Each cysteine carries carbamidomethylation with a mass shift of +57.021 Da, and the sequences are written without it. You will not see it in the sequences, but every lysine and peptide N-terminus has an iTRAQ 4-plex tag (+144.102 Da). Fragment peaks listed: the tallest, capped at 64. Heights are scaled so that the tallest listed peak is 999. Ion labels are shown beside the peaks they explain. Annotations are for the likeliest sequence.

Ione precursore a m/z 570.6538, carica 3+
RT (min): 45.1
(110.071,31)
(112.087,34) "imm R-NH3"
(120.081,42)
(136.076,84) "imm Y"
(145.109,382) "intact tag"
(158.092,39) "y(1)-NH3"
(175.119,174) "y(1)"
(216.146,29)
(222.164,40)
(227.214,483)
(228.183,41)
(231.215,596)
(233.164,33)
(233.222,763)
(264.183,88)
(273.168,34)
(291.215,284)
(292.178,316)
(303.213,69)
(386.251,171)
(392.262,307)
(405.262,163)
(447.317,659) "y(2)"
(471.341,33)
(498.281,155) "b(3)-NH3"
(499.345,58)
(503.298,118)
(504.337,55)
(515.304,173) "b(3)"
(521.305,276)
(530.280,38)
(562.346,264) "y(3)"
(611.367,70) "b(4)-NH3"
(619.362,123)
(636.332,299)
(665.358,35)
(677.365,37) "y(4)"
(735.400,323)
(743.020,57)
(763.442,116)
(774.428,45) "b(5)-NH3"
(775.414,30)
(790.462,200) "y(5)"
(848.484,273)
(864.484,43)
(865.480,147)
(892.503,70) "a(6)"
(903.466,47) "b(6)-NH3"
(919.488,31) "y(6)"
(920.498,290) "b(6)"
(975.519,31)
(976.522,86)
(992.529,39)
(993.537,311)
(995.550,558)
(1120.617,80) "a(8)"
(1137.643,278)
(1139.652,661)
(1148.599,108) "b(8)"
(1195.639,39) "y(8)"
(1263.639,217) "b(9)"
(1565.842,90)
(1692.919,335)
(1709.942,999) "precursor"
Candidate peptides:
1. VRDLYEIDDKR 0.99
PTMs: only the fixed ones
Molecular formula: C69[13C]6H124N20[15N]2O23
Error: +2.6 ppm
Intensity explained: 35%
Order not fixed by the main ion series: V1-D3, L4-Y5

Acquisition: Sample organism: Neisseria gonorrhoeae. The study compares the whole-cell proteomes of three extended-spectrum cephalosporin-resistant Neisseria gonorrhoeae clinical isolates with the susceptible reference strain ATCC 49226 to explore resistance mechanisms. All four strains were labelled with iTRAQ 4plex, mixed, and fractionated by high-pH reversed-phase chromatography before low-pH nano-LC-MS/MS. Sample details: material: cells; medium: GC agar; time: 20 h growth; extract: whole-cell lysate, tryptic peptides; itraq channels: reference strain ATCC 49226 (114) and three cephalosporin-resistant clinical isolates (115, 116, 117). The digestion used trypsin. Instrument for these spectra: Q Exactive.